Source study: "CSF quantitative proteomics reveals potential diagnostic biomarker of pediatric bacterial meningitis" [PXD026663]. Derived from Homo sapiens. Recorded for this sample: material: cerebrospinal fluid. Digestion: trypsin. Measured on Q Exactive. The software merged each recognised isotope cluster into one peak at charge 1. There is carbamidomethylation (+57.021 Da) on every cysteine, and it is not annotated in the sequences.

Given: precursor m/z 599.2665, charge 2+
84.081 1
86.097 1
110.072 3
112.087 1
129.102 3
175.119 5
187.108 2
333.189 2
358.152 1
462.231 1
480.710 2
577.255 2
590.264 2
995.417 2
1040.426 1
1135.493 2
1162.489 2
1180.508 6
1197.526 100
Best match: GYHLNEEGTR with a sodium ion in place of a proton (+21.982 Da); the site is not settled
How sure: 40%
Precursor neutral mass: 1196.518 Da
Peak assignments:
- 86.097: imm(L/I)
- 110.072: imm(H)
- 112.087: imm(R-NH3)
- 175.119: y1+
- 333.189: y3+
- 358.152: b3+
- 462.231: y4+
- 480.710: y8-NH3++
- 590.264: prec-H2O++
- 1197.526: prec+